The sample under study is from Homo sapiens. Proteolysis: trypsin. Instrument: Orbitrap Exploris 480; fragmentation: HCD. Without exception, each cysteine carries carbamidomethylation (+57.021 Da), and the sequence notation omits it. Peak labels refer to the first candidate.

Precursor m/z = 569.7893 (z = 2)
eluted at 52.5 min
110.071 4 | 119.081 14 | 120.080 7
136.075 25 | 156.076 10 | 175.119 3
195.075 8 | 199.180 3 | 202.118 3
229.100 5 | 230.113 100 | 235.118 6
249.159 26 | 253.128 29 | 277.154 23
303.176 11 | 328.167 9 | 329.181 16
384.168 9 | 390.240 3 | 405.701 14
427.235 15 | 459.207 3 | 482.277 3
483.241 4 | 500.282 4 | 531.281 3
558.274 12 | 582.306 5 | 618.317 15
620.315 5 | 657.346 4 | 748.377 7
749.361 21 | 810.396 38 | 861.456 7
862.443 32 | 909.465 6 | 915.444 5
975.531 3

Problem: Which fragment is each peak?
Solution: y1 156.076, y2 253.128, y3 384.168, y4 483.241, y5 582.306, y7 810.396, y7++ 405.701, y8 909.465, b2 230.113, b3 329.181, y2-H2O 235.118, a2 202.118, int PM 229.100, int VPM 328.167, int VPMV 427.235, int PMVVM 558.274, imm. H 110.071

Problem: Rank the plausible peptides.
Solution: TQVPMVVMPH (prob. 99%)

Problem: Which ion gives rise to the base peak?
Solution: The ion b2 gives the peak at m/z 230.113; it corresponds to the first 2 residues (TQ), charge 1+.

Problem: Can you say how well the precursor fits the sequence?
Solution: Error -3.0 ppm vs. calculated m/z 569.7910.

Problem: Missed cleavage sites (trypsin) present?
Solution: No.